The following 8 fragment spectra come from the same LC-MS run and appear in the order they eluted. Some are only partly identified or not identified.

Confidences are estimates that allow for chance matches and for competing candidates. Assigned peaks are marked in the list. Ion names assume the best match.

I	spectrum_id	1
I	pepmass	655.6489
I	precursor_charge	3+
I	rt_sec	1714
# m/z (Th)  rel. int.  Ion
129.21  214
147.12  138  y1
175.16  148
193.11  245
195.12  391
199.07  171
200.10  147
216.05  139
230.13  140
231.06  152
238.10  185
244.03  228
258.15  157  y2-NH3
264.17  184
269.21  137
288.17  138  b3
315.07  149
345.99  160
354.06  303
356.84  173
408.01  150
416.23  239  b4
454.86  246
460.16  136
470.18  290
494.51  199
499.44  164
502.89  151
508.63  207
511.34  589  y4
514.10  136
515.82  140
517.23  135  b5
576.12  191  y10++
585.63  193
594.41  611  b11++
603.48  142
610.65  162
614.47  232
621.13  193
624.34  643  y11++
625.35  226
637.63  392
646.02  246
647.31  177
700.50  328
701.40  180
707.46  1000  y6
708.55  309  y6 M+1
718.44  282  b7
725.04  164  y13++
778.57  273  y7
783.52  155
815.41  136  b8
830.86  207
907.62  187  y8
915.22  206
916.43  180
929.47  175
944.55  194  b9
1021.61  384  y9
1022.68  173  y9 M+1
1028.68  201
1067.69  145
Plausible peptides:
  AN[Deamidated]TQTSNPENEAPVHVQK - good, 95%
Chemical formula: C81H129N25O32 | Precursor mass error: +0.7 ppm | Explained intensity: 40% | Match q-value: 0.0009

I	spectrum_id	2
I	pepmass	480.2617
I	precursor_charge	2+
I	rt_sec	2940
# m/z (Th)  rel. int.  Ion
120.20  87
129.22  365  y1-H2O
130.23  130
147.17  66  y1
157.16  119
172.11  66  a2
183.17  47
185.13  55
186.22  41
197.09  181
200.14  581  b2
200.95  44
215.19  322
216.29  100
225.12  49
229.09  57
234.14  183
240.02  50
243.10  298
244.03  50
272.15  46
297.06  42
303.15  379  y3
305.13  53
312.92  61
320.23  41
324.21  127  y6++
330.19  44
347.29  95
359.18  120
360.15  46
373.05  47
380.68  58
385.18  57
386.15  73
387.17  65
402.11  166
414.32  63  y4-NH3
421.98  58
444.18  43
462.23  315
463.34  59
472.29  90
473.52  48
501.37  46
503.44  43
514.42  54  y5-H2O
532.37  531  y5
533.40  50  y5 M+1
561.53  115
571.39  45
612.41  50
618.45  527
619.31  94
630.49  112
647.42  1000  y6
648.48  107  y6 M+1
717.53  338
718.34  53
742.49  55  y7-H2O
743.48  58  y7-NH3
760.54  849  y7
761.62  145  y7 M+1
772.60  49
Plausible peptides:
  [Carbamyl]-GVLDTQGVK - fair, 80%
  none of these - speculative, 20%

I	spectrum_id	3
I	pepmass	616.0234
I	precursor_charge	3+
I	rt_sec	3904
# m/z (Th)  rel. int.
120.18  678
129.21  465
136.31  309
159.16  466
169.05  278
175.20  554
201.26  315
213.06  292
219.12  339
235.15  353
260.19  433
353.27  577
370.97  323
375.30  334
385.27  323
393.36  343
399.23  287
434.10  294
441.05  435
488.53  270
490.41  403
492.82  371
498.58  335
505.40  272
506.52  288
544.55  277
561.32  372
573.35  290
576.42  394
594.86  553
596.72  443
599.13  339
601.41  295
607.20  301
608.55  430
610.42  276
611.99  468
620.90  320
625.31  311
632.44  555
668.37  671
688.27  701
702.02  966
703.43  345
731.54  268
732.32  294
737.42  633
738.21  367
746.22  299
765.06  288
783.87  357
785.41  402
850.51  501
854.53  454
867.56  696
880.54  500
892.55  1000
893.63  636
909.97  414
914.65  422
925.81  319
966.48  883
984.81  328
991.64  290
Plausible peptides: no reliable match

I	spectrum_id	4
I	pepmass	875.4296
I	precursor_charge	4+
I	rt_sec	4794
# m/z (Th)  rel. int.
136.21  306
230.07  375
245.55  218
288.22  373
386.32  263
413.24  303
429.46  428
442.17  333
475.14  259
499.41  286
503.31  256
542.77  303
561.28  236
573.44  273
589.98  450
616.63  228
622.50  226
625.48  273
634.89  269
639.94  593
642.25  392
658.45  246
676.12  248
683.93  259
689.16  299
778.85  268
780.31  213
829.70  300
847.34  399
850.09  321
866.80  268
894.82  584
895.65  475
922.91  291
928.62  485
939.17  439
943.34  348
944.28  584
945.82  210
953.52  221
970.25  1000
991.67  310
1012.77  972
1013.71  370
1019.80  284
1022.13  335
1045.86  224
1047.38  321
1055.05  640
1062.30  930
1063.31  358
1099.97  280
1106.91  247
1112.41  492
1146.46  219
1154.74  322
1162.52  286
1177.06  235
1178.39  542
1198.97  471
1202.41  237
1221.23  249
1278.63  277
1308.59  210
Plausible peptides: unknown

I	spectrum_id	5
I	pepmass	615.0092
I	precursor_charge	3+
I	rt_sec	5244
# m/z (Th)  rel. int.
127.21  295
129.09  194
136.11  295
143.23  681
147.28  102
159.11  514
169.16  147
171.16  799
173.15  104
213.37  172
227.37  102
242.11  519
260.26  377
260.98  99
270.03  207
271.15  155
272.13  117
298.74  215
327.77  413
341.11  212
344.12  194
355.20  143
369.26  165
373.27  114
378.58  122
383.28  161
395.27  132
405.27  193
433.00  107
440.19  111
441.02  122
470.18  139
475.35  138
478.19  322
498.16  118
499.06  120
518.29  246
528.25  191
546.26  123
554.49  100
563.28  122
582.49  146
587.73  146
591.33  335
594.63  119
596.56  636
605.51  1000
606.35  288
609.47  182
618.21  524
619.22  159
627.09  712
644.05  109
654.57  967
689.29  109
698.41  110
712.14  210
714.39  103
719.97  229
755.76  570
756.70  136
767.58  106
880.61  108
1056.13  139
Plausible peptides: no peptide assigned

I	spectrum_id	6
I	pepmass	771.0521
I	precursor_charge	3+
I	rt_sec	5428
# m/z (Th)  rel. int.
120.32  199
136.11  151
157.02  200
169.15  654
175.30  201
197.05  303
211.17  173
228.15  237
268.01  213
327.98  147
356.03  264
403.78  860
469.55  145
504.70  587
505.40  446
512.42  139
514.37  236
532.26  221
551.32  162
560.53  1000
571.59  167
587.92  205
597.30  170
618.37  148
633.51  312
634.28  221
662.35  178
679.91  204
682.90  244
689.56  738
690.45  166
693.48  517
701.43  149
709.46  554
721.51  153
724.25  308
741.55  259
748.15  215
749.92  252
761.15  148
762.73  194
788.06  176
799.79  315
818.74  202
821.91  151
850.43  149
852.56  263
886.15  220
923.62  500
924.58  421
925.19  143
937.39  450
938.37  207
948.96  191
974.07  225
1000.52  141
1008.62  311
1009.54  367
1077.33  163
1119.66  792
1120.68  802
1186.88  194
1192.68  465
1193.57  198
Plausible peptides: unknown

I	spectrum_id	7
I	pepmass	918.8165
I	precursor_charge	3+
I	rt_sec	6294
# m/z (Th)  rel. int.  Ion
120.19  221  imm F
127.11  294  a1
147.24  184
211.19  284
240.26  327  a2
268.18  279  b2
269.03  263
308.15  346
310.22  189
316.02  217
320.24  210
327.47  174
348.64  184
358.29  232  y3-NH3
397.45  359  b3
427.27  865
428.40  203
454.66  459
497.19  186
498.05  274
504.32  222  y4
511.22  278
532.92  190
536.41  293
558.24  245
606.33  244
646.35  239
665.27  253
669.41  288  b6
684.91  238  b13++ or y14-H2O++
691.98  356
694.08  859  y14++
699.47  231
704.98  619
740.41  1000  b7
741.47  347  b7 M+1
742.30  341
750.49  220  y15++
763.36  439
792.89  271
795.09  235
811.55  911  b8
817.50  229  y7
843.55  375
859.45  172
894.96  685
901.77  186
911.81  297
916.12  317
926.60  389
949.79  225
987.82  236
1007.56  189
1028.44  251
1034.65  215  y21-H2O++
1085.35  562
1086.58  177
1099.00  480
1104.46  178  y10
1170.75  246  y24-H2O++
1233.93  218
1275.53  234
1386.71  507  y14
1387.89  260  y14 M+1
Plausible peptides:
  [Carbamidomethyl]-PLETGNAAPLFSLPGAGGETISLESLR - tentative, 40%
  none of these - tentative, 60%

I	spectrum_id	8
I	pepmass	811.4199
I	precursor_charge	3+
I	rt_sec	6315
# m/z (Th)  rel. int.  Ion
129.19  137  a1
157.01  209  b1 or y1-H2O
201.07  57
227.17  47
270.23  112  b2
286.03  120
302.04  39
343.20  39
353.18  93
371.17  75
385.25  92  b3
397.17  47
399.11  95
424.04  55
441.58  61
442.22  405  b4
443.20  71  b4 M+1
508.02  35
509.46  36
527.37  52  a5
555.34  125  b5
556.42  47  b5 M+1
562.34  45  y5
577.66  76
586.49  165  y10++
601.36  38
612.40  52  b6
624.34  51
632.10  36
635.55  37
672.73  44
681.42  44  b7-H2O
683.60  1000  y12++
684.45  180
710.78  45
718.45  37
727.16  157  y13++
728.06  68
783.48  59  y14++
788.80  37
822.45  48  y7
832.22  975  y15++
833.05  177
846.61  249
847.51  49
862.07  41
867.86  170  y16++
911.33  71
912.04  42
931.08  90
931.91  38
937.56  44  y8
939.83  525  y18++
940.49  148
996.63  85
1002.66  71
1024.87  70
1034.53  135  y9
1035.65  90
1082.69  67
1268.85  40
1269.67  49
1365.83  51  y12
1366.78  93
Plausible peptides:
  [Carbamyl]-ILDGIGSAPLSPPHPDFIQAMGR - good, 90%
Chemical formula: C108H170N30O32S | Precursor mass error: +2.5 ppm | Explained intensity: 62% | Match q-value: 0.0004

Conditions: Source species: Methylorubrum extorquens PA1. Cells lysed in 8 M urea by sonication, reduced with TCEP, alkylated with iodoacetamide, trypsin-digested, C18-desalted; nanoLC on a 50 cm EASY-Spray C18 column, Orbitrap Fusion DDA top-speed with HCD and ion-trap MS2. Peptides were generated by digestion with trypsin. These are HCD spectra acquired on Orbitrap Fusion. The fragment scans are low resolution (about ±0.5 m/z).